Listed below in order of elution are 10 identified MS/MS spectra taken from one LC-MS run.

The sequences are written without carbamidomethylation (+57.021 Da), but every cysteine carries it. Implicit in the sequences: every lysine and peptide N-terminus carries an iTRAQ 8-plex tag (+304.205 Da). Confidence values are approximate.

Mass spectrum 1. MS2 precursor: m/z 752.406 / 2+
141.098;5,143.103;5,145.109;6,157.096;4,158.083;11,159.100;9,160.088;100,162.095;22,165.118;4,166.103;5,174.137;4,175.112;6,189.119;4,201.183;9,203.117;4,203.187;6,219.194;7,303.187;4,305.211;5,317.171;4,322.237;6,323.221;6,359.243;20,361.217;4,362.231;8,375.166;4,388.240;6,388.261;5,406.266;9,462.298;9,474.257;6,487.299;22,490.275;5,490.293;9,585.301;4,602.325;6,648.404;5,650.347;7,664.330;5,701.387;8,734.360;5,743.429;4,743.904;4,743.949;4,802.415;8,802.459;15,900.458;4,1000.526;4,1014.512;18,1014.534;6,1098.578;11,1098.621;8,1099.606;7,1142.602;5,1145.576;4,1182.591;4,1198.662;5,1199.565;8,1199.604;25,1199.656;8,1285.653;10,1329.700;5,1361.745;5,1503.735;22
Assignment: GQPDTVQDALR, probability 99%
Intensity explained: 23% | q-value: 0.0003 | Neutral mass: 1502.797 Da
Labelled peaks:
y3 359.243
y5 602.325
y6 701.387
y9 1014.512
y10 1142.602
b1 362.231
b2 490.293
b8 1145.576
b10 1329.700
y5-NH3 585.301
y8-NH3 900.458
b9-NH3 1199.604
a2 462.298
prec-NH3^2 743.904
intact tag 305.211

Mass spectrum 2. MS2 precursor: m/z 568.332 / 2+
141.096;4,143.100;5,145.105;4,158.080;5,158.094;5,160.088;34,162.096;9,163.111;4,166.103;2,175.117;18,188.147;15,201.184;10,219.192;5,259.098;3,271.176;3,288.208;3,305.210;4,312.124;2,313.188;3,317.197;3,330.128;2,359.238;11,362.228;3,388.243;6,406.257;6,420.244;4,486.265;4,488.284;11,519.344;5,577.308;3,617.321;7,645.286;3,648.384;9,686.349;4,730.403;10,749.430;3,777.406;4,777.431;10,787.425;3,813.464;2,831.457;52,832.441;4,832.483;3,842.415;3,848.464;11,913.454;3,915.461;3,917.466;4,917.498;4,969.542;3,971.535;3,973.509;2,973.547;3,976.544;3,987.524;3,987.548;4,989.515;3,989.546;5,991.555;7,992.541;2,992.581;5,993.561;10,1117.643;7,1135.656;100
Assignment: TLEEAIR, probability 90% / TLEEALR, probability 5%
Leucine and isoleucine cannot be told apart here.
Intensity explained: 44% | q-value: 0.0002 | Neutral mass: 1134.649 Da
Labelled peaks under the best match:
y1 175.117
y2 288.208
y3 359.238
y4 488.284
y5 617.321
y6 730.403
b1 406.257
b2 519.344
b3 648.384
b4 777.431
b5 848.464
y1-NH3 158.094
y2-NH3 271.176
a4 749.430
prec 1135.656
int(EEA) 330.128
intact tag 305.210

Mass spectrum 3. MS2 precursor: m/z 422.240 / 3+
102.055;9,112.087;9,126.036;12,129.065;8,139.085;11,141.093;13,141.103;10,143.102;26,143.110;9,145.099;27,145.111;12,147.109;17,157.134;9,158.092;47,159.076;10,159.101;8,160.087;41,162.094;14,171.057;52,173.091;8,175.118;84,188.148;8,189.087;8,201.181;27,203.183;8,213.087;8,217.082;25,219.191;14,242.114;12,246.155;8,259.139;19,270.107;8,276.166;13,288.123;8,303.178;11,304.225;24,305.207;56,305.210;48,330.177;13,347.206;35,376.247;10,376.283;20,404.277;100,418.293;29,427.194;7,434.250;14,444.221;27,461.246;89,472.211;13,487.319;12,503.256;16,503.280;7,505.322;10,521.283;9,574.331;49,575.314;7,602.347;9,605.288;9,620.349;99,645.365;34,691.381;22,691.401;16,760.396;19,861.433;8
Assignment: VTDALNATR, probability 99%
Intensity explained: 56% | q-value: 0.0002 | Neutral mass: 1263.698 Da
Labelled peaks:
y1 175.118
y2 276.166
y3 347.206
y4 461.246
y5 574.331
y6 645.365
y7 760.396
y8 861.433
b1 404.277
b2 505.322
b3 620.349
b4 691.401
y1-NH3 158.092
y2-NH3 259.139
y3-NH3 330.177
y4-NH3 444.221
b2-H2O 487.319
b3-H2O 602.347
a1 376.283
int(AT) 173.091
int(TD-CO) 189.087
int(TD) 217.082
immonium R-NH3 112.087
intact tag 305.210

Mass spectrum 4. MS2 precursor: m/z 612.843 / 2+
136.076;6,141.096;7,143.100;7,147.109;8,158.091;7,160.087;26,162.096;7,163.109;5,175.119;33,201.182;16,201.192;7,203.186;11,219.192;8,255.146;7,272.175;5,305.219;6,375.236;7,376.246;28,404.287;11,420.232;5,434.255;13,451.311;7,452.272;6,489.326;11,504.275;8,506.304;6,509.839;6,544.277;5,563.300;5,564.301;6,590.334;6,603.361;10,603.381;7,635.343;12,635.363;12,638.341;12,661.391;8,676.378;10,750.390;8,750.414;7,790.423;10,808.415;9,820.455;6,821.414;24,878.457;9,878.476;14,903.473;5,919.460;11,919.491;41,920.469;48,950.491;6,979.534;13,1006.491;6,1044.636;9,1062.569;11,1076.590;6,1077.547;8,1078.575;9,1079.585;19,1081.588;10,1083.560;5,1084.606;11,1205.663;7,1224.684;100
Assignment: VADEIAFR, probability 90%
Intensity explained: 27% | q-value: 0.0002 | Neutral mass: 1223.671 Da
Labelled peaks:
y1 175.119
y4 506.304
y5 635.343
y6 750.390
y7 821.414
b1 404.287
b3 590.334
y1-NH3 158.091
prec 1224.684

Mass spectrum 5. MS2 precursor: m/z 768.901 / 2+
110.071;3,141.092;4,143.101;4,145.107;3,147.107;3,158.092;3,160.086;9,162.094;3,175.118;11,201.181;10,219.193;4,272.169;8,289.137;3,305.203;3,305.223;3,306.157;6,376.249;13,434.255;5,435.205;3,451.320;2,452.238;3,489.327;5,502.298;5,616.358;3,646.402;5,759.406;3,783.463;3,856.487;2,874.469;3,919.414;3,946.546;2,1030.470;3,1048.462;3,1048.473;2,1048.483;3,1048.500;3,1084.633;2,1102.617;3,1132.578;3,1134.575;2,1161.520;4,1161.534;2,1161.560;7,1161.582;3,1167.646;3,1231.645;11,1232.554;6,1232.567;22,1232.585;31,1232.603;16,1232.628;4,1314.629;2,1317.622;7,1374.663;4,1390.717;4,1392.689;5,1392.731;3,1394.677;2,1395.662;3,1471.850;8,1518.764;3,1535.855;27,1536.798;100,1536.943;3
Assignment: ALEQQVEEMR, probability 99%
Intensity explained: 40% | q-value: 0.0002 | Neutral mass: 1535.787 Da
Labelled peaks:
y1 175.118
y2 306.157
y3 435.205
y7 919.414
y8 1048.473
y9 1161.560
b1 376.249
b2 489.327
b7 1102.617
b8 1231.645
y1-NH3 158.092
y2-NH3 289.137
y8-H2O 1030.470
b5-H2O 856.487
prec 1536.798

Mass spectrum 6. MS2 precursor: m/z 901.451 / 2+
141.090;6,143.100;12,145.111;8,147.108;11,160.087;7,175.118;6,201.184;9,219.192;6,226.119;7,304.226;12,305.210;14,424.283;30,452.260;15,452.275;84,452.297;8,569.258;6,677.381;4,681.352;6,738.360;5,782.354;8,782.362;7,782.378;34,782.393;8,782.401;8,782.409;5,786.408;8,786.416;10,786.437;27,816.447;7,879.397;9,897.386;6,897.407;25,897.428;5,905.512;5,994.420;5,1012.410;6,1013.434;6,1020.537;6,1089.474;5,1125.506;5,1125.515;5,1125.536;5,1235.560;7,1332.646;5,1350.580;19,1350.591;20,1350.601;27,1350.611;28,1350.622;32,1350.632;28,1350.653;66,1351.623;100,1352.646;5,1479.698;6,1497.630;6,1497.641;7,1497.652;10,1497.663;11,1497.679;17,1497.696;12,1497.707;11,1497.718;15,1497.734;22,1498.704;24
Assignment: FPQLDDTSFANSR, probability 90%
Intensity explained: 28% | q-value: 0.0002 | Neutral mass: 1800.887 Da
Labelled peaks:
y1 175.118
y7 782.378
y8 897.407
y10 1125.515
y12 1350.632
b1 452.275
b3 677.381
b5 905.512
b6 1020.537
y8-H2O 879.397
y9-H2O 994.420
y11-H2O 1235.560
a1 424.283
int(PQLDD) 569.258
intact tag 305.210

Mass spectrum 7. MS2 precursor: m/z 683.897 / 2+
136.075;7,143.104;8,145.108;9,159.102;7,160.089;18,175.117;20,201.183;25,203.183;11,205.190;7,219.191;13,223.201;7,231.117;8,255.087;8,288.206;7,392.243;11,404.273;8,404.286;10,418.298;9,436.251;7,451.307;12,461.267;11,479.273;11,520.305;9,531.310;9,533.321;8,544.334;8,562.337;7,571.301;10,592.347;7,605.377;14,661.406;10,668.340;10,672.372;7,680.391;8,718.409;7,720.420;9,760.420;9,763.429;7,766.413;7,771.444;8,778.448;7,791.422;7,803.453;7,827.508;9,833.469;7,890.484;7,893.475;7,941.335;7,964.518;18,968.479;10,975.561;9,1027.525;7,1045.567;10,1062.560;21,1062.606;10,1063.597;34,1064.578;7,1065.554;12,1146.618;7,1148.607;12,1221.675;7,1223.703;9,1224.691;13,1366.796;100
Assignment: SQLEAVFLR, probability 90%
Intensity explained: 29% | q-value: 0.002 | Neutral mass: 1365.779 Da
Labelled peaks:
y1 175.117
y2 288.206
y5 605.377
y8 975.561
b1 392.243
b2 520.305
b5 833.469
y8-H2O^2 479.273
b7-NH3 1062.560
prec 1366.796

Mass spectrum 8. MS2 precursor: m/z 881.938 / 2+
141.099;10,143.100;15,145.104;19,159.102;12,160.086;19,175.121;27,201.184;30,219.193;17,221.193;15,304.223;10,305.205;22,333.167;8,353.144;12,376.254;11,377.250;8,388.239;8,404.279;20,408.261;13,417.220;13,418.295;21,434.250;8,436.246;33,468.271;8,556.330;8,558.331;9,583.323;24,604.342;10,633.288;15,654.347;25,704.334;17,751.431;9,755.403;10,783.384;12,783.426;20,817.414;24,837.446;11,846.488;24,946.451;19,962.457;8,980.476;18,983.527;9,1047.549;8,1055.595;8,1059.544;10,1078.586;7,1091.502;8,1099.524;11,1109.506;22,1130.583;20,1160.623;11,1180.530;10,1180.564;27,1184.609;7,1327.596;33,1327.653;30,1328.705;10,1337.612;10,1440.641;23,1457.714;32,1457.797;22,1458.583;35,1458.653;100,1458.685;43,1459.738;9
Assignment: MFAEYLASENQR, probability 99%
Intensity explained: 31% | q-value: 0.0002 | Neutral mass: 1761.861 Da
Labelled peaks:
y1 175.121
y3 417.220
y5 633.288
y6 704.334
y7 817.414
y8 980.476
y9 1109.506
y10 1180.564
y11 1327.653
b1 436.246
b2 583.323
b3 654.347
b5 946.451
b6 1059.544
b7 1130.583
y8-H2O 962.457
y9-H2O 1091.502
a1 408.261

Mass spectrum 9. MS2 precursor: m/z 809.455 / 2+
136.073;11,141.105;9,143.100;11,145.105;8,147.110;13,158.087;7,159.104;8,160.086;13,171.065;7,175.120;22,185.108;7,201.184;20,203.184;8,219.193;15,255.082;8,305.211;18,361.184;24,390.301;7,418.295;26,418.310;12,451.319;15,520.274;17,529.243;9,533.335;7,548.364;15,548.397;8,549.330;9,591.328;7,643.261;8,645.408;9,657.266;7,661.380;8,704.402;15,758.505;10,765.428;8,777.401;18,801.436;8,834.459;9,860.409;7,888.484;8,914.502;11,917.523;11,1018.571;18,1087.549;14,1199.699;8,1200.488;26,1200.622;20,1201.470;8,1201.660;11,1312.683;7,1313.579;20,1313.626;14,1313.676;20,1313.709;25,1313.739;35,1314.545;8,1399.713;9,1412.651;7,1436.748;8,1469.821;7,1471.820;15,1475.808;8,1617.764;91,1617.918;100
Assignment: ILNLLSPSDGER, probability 90%
Intensity explained: 27% | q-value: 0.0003 | Neutral mass: 1616.895 Da
Labelled peaks:
y1 175.120
y3 361.184
y8 860.409
y10 1087.549
y11 1200.622
b1 418.295
b4 758.505
y6-NH3 643.261
a1 390.301
prec 1617.918
intact tag 305.211

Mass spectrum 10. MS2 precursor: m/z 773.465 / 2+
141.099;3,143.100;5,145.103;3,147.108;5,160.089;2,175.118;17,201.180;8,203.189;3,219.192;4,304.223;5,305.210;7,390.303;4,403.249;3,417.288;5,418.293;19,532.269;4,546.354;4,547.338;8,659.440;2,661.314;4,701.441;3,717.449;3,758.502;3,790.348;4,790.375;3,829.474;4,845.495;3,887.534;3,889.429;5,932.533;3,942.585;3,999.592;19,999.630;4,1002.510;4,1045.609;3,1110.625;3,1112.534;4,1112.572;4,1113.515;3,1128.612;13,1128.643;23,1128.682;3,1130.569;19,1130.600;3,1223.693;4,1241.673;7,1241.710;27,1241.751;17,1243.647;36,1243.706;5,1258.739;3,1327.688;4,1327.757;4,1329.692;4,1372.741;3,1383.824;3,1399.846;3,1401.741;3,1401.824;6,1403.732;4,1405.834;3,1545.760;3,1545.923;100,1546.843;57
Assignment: IEGLQSLVNLR, probability 99%
Intensity explained: 45% | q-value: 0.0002 | Neutral mass: 1544.915 Da
Labelled peaks:
y1 175.118
y6 701.441
y7 829.474
y8 942.585
y9 999.592
y10 1128.643
b1 418.293
b2 547.338
b4 717.449
b5 845.495
b6 932.533
b7 1045.609
b9 1258.739
y10-H2O 1110.625
b9-NH3 1241.710
a1 390.303
prec 1545.923
intact tag 305.210

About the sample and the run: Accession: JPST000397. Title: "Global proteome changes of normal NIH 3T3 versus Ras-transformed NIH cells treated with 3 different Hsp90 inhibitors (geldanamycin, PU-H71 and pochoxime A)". The biological material was derived from Mus musculus. Experimental condition: material: cultured fibroblast cells; time: 24 h treatment; medium: DMEM with 10% fetal bovine serum; mixed in run: normal NIH-3T3 and Ras-transformed NIH-3T3 cells treated with vehicle (DMSO), geldanamycin, PU-H71 or pochoxime A. The digesting enzyme was trypsin. The mass spectrometer was TripleTOF 5600.